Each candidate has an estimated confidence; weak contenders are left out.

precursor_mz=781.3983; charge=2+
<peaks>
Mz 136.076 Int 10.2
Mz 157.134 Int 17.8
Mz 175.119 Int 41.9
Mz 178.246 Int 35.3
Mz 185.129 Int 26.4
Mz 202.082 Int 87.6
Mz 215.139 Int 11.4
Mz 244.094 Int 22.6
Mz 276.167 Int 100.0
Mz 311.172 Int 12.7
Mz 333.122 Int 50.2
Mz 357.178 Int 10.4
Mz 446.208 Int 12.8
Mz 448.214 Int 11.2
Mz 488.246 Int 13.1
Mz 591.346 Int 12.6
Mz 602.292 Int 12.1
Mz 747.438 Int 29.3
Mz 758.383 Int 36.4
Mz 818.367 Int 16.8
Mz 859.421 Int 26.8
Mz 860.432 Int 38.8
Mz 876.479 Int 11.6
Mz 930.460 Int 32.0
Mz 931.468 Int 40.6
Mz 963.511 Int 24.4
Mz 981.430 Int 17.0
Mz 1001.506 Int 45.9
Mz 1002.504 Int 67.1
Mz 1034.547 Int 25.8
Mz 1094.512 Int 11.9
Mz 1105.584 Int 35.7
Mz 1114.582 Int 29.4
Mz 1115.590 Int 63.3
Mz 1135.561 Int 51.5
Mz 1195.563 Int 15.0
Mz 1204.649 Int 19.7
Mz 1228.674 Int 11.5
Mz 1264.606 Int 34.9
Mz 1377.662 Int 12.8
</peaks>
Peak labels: y1+ +R = 175.12, y4+ +SGE = 448.21, y8+ = 818.37, y9+ +Y = 981.43, y10+ +L = 1094.51, y11+ +T = 1195.56, b11+ = 1114.58, immonium Y = 136.08
Proposed sequence: LPGVTLYGPTDSGER
Assignment confidence: 90%
Formula: C68H108N18O24 | Matched intensity: 13% | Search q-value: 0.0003 | Precursor neutral mass: 1560.782 Da
Further peaks fit a co-eluting peptide: SNMILAATGVNPDTR (2+), giving b2+ = 202.08, y2+ = 276.17, b3+ = 333.12, b4+ = 446.21, y4+ = 488.25, y5+ = 602.29, y7+ = 758.38, y9+ = 930.46, y10+ = 1001.51

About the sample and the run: Organism: Moorella thermoacetica ATCC 39073. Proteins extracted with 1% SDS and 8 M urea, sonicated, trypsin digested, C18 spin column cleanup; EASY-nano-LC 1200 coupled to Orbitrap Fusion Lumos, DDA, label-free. Sample details: strain: ATCC 39073. The protease here was trypsin. The instrument was Orbitrap Fusion Lumos, and the fragmentation method was HCD.